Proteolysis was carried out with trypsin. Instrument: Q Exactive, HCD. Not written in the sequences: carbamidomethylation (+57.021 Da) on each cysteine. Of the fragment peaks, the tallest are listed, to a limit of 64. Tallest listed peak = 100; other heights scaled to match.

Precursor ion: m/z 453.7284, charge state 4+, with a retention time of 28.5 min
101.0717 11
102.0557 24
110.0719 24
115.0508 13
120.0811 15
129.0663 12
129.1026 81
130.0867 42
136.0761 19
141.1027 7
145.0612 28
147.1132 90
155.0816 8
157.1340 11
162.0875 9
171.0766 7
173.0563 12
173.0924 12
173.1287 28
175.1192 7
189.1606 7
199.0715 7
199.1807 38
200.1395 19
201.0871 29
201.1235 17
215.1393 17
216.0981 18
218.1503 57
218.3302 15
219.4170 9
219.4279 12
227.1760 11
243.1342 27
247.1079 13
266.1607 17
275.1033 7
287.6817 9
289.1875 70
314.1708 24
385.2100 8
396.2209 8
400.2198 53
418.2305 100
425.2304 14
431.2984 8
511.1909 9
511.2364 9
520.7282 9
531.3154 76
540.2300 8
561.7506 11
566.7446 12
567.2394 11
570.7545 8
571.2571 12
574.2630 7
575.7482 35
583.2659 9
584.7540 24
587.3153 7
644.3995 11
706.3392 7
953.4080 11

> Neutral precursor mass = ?
Computed: 1810.884 Da. Method: (m/z − 1.00728) × 4.

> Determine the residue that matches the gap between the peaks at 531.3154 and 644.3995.
The observed gap, 113.0841, agrees with the residue mass of leucine or isoleucine (L/I), 113.0841.

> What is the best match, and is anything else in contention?
DGSNHK[+114.0429]AESGALIEAAK
Estimated probability: 99%

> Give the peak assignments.
int. GA-CO 101.0717, immonium E 102.0557, immonium H 110.0719, int. GA 129.0663, y1-H2O 129.1026, y1-NH3 130.0867, a2 145.0612, y1 147.1132, b2 173.0563, int. AE-CO 173.0924, int. LI-CO 199.1807, y2-H2O 200.1395, int. AE 201.0871, y2-NH3 201.1235, int. IE-CO 215.1393, int. SGA 216.0981, y2 218.1503, int. LI 227.1760, int. IE 243.1342, y5²⁺ 266.1607, y3 289.1875, int. IEA 314.1708, int. IEAA 385.2100, y4-H2O 400.2198, y4 418.2305, b5 511.1909, b9²⁺ 520.7282, y5 531.3154, b10-H2O²⁺ 540.2300, b11-H2O²⁺ 575.7482, b11²⁺ 584.7540, y6 644.3995, b8 953.4080

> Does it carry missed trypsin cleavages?
No.

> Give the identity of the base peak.
The ion y4 gives the peak at m/z 418.2305; it corresponds to the last 4 residues (EAAK), charge 1+.